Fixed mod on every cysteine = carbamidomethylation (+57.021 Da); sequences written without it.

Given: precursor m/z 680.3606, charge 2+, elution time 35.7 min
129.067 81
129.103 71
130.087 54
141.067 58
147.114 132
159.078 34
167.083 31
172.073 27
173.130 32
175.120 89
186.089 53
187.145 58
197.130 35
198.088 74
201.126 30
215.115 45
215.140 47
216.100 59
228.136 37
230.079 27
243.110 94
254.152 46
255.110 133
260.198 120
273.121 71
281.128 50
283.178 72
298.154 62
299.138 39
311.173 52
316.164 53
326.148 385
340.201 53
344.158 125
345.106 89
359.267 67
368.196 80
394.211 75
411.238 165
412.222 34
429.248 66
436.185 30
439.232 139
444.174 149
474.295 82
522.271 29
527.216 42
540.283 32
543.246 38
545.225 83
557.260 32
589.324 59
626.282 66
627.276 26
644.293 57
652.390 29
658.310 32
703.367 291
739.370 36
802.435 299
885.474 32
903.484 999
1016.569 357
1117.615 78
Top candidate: AGGGTITVNDDVIK (0.99)
Elemental formula: C57H98N16O22 | Error: +1.8 ppm | Intensity explained: 74% | Bonds covered: 12 of 13 | Measured neutral mass: 1358.707 Da | Order taken from the database: A1-G2
Ion assignments:
129.067 81 b2+
129.103 71 y1-H2O+
130.087 54 y1-NH3+
141.067 58 internal GT-H2O
147.114 132 y1+
159.078 34 internal GT
167.083 31 ?
172.073 27 internal GGG
173.130 32 internal TV-CO
175.120 89 ?
186.089 53 b3+
187.145 58 internal TI-CO
197.130 35 internal TI-H2O
198.088 74 internal GGT-H2O
201.126 30 internal TV
215.115 45 a4+
215.140 47 internal TI
216.100 59 internal GGT
228.136 37 ?
230.079 27 internal ND
243.110 94 b4+
254.152 46 ?
255.110 133 ?
260.198 120 y2+
273.121 71 internal GGGT
281.128 50 ?
283.178 72 ?
298.154 62 ?
299.138 39 ?
311.173 52 ?
316.164 53 a5+
326.148 385 b5-H2O+
340.201 53 ?
344.158 125 b5+
345.106 89 internal NDD
359.267 67 y3+
368.196 80 ?
394.211 75 ?
411.238 165 ?
412.222 34 ?
429.248 66 ?
436.185 30 ?
439.232 139 b6-H2O+
444.174 149 internal VNDD
474.295 82 y4+
522.271 29 ?
527.216 42 ?
540.283 32 b7-H2O+
543.246 38 ?
545.225 83 ?
557.260 32 ?
589.324 59 y5+
626.282 66 ?
627.276 26 ?
644.293 57 ?
652.390 29 ?
658.310 32 ?
703.367 291 y6+
739.370 36 ?
802.435 299 y7+
885.474 32 y8-H2O+
903.484 999 y8+
1016.569 357 y9+
1117.615 78 y10+

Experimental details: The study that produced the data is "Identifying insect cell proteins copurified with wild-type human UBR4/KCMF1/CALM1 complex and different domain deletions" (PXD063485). The sample comes from Trichoplusia ni. Recorded for this sample: strain: High Five cells; material: purified recombinant human UBR4/KCMF1/CALM1 complex with copurified insect proteins; extract: HisTrap affinity and size-exclusion purification. Digest: trypsin. Instrument = Orbitrap Exploris 480; fragmentation = HCD.